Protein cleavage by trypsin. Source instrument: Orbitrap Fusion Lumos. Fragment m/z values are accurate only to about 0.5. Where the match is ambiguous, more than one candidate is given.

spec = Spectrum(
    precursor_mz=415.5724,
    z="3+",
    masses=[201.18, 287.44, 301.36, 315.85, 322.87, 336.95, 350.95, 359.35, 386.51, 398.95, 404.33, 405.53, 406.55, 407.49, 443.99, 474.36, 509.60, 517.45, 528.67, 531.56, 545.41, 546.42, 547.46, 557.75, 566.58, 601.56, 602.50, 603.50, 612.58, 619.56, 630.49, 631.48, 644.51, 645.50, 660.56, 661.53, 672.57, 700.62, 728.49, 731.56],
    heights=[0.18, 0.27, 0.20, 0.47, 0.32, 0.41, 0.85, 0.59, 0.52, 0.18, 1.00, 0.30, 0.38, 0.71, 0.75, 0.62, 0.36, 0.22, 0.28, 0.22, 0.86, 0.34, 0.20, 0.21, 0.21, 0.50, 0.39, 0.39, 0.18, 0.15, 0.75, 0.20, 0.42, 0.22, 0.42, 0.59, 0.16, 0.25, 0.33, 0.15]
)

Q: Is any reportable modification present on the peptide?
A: Modifications to report: none.

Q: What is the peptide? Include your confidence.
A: VKYPIVADPSR
Confidence: confident
Alternatives: none

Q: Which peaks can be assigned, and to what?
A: 301.36 (b5++); 322.87 (y6++); 350.95 (b6++); 359.35 (y3+); 386.51 (b7++); 443.99 (b8++); 474.36 (y4+); 509.60 (y9++); 545.41 (y5+); 546.42 (y5+ isotope); 601.56 (b5+); 644.51 (y6+); 645.50 (y6+ isotope); 700.62 (b6+)

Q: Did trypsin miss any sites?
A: The sequence shows 1: after K2.